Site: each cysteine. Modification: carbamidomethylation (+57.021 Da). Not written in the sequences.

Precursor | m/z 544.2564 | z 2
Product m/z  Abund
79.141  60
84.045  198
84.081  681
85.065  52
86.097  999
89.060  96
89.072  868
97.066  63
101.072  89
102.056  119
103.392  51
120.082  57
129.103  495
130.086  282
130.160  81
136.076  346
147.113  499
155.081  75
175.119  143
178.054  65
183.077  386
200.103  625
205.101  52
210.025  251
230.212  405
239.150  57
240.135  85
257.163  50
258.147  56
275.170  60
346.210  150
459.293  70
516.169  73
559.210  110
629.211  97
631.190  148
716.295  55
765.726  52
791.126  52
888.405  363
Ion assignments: none
Top candidate: unknown
Neutral mass: 1086.498 Da

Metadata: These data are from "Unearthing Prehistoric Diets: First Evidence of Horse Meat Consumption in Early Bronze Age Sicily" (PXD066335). Sample species: Homo sapiens. The sample: material: pottery residue (ceramic sherd powder); setting: archaeological site, Early Bronze Age ritual enclosure; time: Early Bronze Age (third millennium BCE); extract: sequential acidic and alkaline SDS extraction, pooled. Protease used: trypsin. Analysis was carried out on Q Exactive Plus. Where isotope peaks gave a fragment's charge, it was converted to its singly charged m/z.